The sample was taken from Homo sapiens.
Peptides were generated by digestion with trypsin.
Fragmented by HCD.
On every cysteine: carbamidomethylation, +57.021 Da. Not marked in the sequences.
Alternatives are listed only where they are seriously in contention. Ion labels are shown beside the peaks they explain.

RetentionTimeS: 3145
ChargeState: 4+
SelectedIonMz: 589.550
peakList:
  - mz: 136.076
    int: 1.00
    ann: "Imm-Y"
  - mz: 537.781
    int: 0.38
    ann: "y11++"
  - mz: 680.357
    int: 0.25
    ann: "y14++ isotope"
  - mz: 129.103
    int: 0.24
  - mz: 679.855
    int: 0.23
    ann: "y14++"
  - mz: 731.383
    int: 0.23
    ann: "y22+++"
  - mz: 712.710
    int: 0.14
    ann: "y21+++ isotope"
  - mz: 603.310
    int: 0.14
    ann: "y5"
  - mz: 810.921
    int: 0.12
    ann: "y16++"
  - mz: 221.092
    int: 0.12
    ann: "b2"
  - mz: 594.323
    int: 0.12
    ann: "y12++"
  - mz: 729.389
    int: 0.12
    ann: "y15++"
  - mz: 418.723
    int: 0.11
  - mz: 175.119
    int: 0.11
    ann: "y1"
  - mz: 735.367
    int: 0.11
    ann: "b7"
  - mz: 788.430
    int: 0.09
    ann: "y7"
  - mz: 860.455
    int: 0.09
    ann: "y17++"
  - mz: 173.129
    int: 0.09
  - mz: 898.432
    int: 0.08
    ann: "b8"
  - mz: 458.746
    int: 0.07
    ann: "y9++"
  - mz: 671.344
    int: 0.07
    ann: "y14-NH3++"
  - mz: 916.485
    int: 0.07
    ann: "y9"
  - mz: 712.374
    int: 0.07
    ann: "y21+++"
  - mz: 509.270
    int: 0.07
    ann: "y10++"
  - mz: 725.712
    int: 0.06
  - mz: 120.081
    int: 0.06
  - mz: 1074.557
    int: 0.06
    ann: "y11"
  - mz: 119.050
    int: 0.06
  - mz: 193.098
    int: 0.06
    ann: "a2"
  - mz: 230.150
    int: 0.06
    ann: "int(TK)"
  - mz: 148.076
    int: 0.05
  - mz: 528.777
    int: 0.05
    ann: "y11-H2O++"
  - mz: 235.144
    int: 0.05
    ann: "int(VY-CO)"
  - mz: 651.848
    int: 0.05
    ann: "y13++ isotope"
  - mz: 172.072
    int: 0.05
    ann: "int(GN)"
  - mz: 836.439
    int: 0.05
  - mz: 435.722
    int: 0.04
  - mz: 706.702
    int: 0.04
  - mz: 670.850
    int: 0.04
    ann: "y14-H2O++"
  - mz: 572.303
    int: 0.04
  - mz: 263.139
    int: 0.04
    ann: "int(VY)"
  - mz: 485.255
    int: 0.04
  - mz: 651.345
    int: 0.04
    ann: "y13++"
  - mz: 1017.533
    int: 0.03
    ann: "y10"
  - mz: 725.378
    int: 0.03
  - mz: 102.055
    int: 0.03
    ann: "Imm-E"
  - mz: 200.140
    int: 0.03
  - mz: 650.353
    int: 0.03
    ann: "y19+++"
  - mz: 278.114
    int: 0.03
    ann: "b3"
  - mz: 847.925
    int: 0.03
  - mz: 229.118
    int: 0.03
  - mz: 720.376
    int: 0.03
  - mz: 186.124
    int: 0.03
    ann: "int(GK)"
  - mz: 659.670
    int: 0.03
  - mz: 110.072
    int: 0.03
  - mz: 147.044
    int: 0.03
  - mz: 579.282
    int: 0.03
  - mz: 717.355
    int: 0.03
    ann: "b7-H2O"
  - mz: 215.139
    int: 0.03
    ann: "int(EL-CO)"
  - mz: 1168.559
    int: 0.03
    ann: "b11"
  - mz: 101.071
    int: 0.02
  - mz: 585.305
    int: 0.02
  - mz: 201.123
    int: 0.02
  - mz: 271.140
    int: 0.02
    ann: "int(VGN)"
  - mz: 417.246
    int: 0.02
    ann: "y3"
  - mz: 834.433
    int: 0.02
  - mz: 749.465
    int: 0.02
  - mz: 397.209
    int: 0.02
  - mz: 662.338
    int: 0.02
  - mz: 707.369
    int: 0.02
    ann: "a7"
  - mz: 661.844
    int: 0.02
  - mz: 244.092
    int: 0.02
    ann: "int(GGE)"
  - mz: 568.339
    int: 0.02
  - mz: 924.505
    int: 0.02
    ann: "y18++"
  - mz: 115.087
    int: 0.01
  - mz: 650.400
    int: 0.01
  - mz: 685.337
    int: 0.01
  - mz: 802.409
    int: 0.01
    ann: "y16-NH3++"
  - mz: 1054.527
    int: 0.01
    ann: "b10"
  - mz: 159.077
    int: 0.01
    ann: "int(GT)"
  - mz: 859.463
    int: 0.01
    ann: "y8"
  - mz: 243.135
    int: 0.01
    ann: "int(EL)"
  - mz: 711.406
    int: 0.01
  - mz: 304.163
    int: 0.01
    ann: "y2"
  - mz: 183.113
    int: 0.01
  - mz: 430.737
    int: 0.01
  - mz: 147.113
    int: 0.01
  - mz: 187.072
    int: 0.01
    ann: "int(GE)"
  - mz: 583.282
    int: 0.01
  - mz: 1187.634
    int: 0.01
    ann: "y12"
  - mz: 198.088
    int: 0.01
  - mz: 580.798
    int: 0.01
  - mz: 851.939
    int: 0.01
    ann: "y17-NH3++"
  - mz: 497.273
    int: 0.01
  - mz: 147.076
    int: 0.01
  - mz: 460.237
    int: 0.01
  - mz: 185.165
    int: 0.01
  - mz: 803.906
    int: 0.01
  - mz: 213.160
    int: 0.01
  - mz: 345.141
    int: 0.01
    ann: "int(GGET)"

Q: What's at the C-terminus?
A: That is arginine (R).

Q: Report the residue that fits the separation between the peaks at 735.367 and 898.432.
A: The gap equals 163.065 and corresponds to tyrosine (Y), which has a residue mass of 163.063.

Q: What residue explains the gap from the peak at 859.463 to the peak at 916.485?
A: The residue mass of glycine (G) is 57.021, which matches the gap of 57.022.

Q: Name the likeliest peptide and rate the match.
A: YGGETKVYVGNLGTGAGKGELER
Probability: 0.90
Also possible: n/a

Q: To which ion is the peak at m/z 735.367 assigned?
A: The ion b7 accounts for m/z 735.367: the first 7 residues (YGGETKV), charge 1+.